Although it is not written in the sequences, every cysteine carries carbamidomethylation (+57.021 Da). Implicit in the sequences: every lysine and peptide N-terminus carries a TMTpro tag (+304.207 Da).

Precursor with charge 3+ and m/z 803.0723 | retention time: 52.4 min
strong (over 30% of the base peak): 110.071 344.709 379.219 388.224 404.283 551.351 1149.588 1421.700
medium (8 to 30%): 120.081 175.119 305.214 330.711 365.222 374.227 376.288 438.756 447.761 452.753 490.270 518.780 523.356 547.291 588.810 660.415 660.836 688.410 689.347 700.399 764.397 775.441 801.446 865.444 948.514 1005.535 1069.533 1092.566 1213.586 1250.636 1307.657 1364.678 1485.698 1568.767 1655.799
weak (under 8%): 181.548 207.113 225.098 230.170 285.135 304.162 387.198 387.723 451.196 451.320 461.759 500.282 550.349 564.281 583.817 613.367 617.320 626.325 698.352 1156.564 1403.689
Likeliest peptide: VFHSFGGGTGSGFTSLLM(ox)ER
P(correct): 0.99
Elemental formula: C101[13C]7H164N26[15N]2O32S
Precursor mass error: -0.5 ppm
Neutral mass: 2406.195 Da
Termini: one end was not made by the enzyme
Stretches of unproven order: S15-L16
Peak assignments: y1 +R 175.119 | y2 +E 304.162 | y3 +M(ox) 451.196 | y4 +L 564.281 | y6 +SL 764.397 | y7 +T 865.444 | y9 +GF 1069.533 | y10 +S 1156.564 | y11 +G 1213.586 | y15 1485.698 | b1 +V 404.283 | b2 +F 551.351 | b3 +H 688.410 | b3++ 344.709 | b4 +S 775.441 | b4++ 388.224 | b5++ +F 461.759 | b6++ +G 490.270 | b7++ +G 518.780 | b8++ +G 547.291 | b10++ +TG 626.325 | b12++ +SG 698.352 | y3-CH4SO 387.198 | y4-CH4SO 500.282 | y5-CH4SO 613.367 | y6-CH4SO 700.399 | y7-CH4SO 801.446 | y8-CH4SO 948.514 | y9-CH4SO 1005.535 | y10-CH4SO 1092.566 | y11-CH4SO 1149.588 | y12-CH4SO 1250.636 | y13-CH4SO 1307.657 | y14-CH4SO 1364.678 | y15-CH4SO 1421.700 | y16-CH4SO 1568.767 | y17-CH4SO 1655.799 | b4-H2O++ 379.219 | b5-H2O++ 452.753 | b9-H2O++ 588.810 | b10-H2O++ 617.320 | b11-H2O++ 660.836 | b12-H2O++ 689.347 | a1 376.288 | a2 523.356 | a3 660.415 | HS internal 225.098 | FH internal 285.135 | Imm-H 110.071 | Imm-F 120.081 | tag ion 305.214

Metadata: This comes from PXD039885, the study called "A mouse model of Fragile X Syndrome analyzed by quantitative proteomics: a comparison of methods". The analysed material came from Mus musculus. Recorded for this sample: material: cerebellum; tmt mix: wild type and Fmr1 knockout. The proteins were cleaved with trypsin. Precursors were fragmented using HCD; instrument: Orbitrap Eclipse.